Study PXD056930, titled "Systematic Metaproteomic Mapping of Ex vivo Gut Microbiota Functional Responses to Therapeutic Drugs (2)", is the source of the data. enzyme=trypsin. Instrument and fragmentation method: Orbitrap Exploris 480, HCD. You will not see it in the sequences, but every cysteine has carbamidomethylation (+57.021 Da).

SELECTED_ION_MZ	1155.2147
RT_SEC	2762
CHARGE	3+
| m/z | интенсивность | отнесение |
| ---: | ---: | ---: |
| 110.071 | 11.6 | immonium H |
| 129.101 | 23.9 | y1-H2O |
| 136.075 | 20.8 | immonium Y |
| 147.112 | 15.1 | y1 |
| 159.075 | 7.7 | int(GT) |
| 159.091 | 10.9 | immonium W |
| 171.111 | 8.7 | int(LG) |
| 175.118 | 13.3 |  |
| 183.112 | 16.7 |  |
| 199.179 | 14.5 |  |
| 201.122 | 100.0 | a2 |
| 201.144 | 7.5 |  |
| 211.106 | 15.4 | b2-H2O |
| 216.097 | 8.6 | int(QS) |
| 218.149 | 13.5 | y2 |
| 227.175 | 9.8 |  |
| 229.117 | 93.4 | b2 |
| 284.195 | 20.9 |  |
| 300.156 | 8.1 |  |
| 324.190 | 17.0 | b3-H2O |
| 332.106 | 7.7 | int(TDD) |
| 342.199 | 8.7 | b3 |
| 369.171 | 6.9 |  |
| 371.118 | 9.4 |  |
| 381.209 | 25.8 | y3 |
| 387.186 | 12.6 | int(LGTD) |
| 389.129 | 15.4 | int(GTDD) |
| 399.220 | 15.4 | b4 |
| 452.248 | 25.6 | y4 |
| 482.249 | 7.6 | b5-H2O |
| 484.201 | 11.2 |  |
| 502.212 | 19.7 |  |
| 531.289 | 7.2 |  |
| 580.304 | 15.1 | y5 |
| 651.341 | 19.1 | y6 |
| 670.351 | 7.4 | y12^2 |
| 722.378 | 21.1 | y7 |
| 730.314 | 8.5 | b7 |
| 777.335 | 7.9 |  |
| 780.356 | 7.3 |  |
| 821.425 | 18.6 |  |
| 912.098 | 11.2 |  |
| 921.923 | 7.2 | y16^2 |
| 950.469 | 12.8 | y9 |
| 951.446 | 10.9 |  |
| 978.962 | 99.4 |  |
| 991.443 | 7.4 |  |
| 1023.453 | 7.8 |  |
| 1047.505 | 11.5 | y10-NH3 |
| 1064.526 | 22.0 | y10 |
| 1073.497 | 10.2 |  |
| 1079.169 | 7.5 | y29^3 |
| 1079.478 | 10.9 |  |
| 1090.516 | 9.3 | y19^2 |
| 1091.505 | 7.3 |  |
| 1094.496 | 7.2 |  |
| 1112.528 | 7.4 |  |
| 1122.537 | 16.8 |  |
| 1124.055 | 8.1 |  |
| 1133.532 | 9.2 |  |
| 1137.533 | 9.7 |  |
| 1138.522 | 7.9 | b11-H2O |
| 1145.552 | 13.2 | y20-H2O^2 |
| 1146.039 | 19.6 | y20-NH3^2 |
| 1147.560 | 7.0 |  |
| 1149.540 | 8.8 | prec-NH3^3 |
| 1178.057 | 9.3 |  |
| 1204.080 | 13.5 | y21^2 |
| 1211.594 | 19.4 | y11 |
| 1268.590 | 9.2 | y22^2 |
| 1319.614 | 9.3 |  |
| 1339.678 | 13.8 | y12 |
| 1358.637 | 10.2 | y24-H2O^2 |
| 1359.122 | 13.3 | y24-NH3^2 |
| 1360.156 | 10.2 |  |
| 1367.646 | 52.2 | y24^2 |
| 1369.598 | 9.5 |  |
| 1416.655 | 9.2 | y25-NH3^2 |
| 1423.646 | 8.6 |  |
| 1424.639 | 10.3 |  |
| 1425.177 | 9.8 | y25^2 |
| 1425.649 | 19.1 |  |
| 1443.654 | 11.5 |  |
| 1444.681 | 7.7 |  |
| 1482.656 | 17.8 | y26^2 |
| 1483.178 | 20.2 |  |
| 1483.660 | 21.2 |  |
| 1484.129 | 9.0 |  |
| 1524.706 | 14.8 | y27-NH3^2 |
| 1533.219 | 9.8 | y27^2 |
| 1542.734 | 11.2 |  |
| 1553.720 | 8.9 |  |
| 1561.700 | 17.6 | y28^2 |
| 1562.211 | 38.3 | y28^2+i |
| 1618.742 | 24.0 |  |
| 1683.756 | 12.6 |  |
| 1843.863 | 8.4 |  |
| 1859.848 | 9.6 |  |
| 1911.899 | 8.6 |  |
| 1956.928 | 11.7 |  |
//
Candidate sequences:
* EVLGTDDPTEVQSHLSDWDKFNEVAAQAYAK - 0.99
Mods: none | Theoretical neutral mass: 3462.6216 Da | Precursor error: +0.2 ppm | Cleavages seen: 21 of 30 | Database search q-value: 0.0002